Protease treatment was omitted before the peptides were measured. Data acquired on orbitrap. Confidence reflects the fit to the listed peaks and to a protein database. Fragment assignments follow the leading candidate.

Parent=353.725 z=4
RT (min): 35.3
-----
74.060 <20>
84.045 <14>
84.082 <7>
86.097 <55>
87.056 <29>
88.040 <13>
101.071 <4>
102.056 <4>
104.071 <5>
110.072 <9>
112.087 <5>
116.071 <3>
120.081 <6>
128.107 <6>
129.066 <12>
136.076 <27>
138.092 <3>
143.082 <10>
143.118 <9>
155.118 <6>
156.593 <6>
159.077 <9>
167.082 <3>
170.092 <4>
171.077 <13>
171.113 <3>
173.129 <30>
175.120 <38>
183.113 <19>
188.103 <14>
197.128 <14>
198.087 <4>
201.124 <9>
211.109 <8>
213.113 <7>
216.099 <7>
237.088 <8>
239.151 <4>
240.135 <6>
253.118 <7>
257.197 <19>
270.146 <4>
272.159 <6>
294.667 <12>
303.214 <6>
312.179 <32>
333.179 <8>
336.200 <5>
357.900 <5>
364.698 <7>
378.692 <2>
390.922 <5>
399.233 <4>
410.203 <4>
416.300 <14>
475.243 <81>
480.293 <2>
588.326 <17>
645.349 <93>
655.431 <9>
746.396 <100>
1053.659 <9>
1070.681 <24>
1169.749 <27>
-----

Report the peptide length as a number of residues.
Peptide length = 11 residues.

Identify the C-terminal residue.
That is arginine (R).

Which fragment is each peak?
175.12 y1 +R, 303.21 y2 +K, 416.30 y3 +I, 1070.68 y8, 1169.75 y9 +V, 655.43 y5-NH3, 1053.66 y8-NH3, 480.29 b4-H2O, 102.06 a1, 84.05 Imm-E-H2O, 84.08 Imm-K-NH3, 86.10 Imm-L/I, 101.07 Imm-Q, 112.09 Imm-R-NH3

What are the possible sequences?
EIVRLEQKIKR, confident
Probably mixed in: NTVTGLYHR/3 at m/z 354.19, with 216.10 b2, 312.18 y2, 475.24 y3, 588.33 y4, 645.35 y5, 746.40 y6